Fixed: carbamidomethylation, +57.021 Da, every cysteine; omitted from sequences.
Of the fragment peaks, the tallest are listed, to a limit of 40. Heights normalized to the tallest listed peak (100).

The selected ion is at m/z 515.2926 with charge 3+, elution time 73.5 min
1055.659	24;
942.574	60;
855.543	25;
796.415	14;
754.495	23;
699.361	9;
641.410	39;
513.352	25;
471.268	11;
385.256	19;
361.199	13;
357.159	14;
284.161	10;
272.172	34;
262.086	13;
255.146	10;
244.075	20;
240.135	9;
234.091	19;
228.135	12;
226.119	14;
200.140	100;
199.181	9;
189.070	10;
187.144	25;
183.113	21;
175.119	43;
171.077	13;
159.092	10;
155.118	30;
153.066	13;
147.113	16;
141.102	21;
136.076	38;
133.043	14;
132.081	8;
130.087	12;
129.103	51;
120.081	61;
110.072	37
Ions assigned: a2 200.140 | y8 942.574 | y1 175.119 | y5 641.410 | y2 272.172 | y4 513.352 | y7 855.543 | y9 1055.659 | y6 754.495 | int CT-H2O 244.075 | int CT-CO 234.091 | y3 385.256 | imm. C(cam) 133.043 | int CT 262.086 | b2 228.135 | y2-NH3 255.146
Putative peptide: NICTLSTIQKLPR
How sure: very high
Alternative assignments: none found
Formula: C66H118N20O20S
Cleavages seen: 10 of 12
Order not fixed by the main ion series: N1-I2, C3-T4

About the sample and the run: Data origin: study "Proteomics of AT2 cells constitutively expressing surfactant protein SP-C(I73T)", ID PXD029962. The sample comes from Mus musculus. Peptides were generated by digestion with trypsin. Mass spectrometer Q Exactive HF, fragmentation HCD.